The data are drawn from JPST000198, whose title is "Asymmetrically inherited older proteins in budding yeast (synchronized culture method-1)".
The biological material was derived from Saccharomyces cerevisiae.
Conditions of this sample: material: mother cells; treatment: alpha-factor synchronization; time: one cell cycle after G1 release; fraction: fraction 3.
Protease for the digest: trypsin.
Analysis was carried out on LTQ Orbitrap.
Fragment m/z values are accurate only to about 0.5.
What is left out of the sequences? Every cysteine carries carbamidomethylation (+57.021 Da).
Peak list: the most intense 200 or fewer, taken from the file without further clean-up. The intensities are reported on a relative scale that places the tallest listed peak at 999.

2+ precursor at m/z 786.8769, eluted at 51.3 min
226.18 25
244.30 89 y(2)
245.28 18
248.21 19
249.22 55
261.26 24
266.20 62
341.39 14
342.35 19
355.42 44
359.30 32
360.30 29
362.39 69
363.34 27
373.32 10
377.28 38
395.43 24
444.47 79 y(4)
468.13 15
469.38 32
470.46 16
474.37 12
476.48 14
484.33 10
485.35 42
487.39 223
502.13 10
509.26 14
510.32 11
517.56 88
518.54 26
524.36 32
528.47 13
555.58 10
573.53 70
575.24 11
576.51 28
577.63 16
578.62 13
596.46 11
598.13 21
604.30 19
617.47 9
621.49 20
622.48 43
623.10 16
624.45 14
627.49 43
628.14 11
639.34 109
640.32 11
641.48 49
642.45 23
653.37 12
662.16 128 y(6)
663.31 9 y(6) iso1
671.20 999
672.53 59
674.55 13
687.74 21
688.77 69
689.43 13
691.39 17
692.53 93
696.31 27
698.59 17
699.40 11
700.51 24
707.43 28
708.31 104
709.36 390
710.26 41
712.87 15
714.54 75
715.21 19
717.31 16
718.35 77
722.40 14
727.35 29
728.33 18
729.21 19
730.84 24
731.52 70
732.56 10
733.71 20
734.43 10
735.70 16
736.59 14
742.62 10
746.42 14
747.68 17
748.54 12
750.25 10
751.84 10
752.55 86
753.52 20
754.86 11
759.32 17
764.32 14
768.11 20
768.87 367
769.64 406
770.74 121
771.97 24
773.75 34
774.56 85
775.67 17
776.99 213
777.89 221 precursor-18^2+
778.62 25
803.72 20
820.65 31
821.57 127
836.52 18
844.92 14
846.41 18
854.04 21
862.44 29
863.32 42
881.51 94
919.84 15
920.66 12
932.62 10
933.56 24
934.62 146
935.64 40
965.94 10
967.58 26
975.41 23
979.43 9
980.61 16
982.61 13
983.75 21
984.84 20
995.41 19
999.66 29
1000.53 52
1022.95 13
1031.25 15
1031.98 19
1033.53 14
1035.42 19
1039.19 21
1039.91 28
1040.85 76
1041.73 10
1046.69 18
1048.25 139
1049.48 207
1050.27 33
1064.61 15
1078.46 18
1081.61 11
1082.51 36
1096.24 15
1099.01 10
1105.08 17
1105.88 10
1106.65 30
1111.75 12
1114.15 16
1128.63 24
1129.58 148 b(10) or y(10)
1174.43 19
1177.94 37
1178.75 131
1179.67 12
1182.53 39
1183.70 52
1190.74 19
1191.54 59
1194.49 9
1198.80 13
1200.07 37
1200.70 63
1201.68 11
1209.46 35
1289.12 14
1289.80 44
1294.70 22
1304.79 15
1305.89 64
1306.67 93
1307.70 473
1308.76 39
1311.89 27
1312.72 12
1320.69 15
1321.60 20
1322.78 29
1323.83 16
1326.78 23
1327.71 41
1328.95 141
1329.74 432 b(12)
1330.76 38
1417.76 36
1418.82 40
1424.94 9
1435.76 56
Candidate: [-17.0265]-QMSNEQPLMSLSPK
Confidence: good
Mods: cyclisation to pyroglutamate on the N-terminus; Formula: C66H109N17O23S2; Error: +4.4 ppm; Matched intensity: 11%; Bond coverage: 3 of 13; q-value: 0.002; Protein match: Respiration factor 2 (RSF2, P46974); Protein's organism: Saccharomyces cerevisiae; Neutral mass: 1571.739 Da; Order taken from the database: Q1-L8, M9-S10, L11-S12, P13-K14